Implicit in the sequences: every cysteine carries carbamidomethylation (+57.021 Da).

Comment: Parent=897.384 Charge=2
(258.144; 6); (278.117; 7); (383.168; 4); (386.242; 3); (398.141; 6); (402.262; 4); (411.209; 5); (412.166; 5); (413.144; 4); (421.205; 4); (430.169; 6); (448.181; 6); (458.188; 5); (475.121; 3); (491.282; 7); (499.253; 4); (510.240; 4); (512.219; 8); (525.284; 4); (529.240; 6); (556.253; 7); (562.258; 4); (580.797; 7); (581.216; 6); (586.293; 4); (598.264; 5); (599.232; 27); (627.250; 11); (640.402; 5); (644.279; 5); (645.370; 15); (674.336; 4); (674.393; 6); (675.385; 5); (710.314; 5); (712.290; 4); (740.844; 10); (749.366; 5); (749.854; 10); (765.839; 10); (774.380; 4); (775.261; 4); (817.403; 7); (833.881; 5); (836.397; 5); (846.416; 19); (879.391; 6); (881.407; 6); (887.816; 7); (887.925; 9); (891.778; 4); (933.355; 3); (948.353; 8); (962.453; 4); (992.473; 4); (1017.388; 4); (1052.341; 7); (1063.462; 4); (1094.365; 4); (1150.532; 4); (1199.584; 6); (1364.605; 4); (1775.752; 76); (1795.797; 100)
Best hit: QDWVDSGCPEESKEK
Estimated confidence: 99%
Alternative assignments: none close
Modifications: only the fixed ones; Theoretical neutral mass: 1792.7574 Da; Bonds covered: 7 of 14; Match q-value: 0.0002
Marked peaks: 258.144 is y(2)-H2O+, 386.242 is y(3)-H2O+, 412.166 is b(3)-H2O+, 413.144 is b(3)-NH3+, 430.169 is b(3)+, 491.282 is y(4)+, 512.219 is b(4)-NH3+, 529.240 is b(4)+, 627.250 is b(5)-NH3+, 644.279 is b(5)+, 749.366 is y(6)+, 846.416 is y(7)+, 948.353 is b(8)+, 1063.462 is y(9)+, 1364.605 is y(12)+

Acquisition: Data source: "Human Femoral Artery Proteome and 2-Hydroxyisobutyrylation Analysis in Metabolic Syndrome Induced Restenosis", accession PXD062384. The specimen is from Homo sapiens. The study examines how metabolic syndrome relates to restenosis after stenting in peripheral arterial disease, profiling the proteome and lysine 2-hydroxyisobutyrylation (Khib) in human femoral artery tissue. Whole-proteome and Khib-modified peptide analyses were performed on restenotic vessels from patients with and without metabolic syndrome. The digesting enzyme was trypsin. The mass spectrometer was timsTOF Pro. Processing: isotope clusters collapsed and converted to charge 1; other peaks left as measured.